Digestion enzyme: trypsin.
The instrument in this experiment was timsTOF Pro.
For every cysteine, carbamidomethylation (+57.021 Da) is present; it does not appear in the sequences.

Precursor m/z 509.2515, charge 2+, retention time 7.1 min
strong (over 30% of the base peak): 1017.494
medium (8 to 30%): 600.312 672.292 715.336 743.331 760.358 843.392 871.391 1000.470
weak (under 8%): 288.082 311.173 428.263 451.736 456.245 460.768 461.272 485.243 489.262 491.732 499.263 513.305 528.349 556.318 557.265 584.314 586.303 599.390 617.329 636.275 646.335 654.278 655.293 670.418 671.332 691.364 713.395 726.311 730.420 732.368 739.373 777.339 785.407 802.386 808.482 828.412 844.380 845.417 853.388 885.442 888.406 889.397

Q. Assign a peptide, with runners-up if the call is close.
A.
#1 (+27.99)-SGDLRDAQK	probable

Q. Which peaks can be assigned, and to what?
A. 288.082 = b3, 451.736 = y8++, 557.265 = b5, 600.312 = y5-NH3, 617.329 = y5, 654.278 = b6-H2O, 672.292 = b6, 713.395 = y6-NH3, 715.336 = a7, 726.311 = b7-NH3, 730.420 = y6, 743.331 = b7, 828.412 = y7-NH3, 843.392 = a8, 853.388 = b8-H2O, 871.391 = b8, 885.442 = y8-NH3, 1017.494 = precursor

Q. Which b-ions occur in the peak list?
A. b3, b5, b6, b7 and b8.

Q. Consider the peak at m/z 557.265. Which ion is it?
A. The peak at m/z 557.265 belongs to b5, i.e. the first 5 residues (SGDLR), charge 1+.

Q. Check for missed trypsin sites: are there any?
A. 1 (after R5).